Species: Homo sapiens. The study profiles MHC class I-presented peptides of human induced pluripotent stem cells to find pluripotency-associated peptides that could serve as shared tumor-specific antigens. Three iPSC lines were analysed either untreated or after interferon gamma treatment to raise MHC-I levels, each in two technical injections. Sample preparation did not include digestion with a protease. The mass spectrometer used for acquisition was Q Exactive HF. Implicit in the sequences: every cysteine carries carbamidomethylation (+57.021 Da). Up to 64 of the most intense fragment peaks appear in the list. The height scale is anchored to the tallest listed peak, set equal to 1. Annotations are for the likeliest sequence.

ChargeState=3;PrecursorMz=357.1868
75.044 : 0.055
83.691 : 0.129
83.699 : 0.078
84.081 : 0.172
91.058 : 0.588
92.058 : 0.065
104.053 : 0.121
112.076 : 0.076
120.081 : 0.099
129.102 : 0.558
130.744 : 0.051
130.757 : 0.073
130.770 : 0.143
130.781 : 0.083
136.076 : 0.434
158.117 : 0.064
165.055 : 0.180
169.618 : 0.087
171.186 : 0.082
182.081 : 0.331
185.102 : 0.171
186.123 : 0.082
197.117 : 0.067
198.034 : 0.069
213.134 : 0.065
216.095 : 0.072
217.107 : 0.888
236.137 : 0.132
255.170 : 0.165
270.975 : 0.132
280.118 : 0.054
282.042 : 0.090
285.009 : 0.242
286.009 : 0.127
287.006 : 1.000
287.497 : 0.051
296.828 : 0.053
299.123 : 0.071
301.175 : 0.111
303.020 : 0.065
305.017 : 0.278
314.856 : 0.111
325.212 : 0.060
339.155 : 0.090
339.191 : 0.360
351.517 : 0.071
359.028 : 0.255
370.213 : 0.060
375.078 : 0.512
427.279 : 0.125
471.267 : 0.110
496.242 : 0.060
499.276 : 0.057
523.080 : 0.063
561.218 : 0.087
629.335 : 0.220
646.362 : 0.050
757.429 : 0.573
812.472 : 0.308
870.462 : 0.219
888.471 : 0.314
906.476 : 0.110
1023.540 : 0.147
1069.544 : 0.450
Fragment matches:
757.43 → b7
1069.54 → p
136.08 → Y immonium
182.08 → y1
888.47 → b8
629.34 → b6
870.46 → b8-H2O
84.08 → K-NH3 immonium
236.14 → b4^2
104.05 → M immonium
471.27 → b4
169.62 → b3-H2O^2
370.21 → b7-H2O^2
Best hit: RKADTGKMY (firm, 98%)
Modified residues: none | Calculated monoisotopic mass: 1068.5386 Da | Mass error: -0.0 ppm | Backbone bonds with an ion: 4 of 8 | Neutral mass: 1068.539 Da | Order not fixed by the main ion series: R1-D4, T5-G6